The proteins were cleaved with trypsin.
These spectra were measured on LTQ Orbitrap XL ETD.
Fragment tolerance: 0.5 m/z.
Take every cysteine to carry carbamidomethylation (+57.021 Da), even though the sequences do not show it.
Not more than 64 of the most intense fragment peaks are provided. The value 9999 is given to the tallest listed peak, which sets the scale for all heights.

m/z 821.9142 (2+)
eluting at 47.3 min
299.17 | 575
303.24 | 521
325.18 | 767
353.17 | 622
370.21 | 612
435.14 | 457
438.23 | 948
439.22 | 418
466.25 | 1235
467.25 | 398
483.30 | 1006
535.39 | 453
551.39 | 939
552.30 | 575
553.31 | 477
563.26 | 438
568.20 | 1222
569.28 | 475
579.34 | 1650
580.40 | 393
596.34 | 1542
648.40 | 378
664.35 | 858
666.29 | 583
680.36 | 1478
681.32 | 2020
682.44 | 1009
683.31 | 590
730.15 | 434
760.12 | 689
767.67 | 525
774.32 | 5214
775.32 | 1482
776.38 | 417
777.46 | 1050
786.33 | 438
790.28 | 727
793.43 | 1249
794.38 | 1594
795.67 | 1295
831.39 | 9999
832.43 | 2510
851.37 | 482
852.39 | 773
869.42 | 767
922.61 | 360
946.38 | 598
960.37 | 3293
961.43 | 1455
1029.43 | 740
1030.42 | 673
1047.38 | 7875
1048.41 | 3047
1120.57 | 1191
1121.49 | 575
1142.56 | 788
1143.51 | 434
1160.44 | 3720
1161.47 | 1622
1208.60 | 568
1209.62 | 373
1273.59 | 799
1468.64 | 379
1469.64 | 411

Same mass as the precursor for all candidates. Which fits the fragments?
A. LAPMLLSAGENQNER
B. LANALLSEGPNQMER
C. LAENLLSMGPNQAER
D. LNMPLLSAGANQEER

(B)

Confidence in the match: 99%
Peaks accounted for: 299.17 b3 | 353.17 b4-NH3 | 370.21 b4 | 435.14 y3 | 466.25 b5-NH3 | 467.25 b5-NH3 iso1 | 483.30 b5 | 563.26 y4 | 568.20 a6 | 579.34 b6-NH3 | 580.40 b6-NH3 iso1 | 596.34 b6 | 666.29 b7-NH3 | 774.32 y6 | 775.32 y6 iso1 | 794.38 b8-H2O | 831.39 y7 | 832.43 y7 iso1 | 851.37 b9-H2O | 852.39 b9-NH3 | 869.42 b9 | 960.37 y8 | 961.43 y8 iso1 | 1029.43 y9-H2O | 1047.38 y9 | 1048.41 y9 iso1 | 1142.56 y10-H2O | 1160.44 y10 | 1161.47 y10 iso1 | 1208.60 b12 | 1209.62 b12 iso1 | 1273.59 y11 | 1468.64 b14 | 1469.64 b14 iso1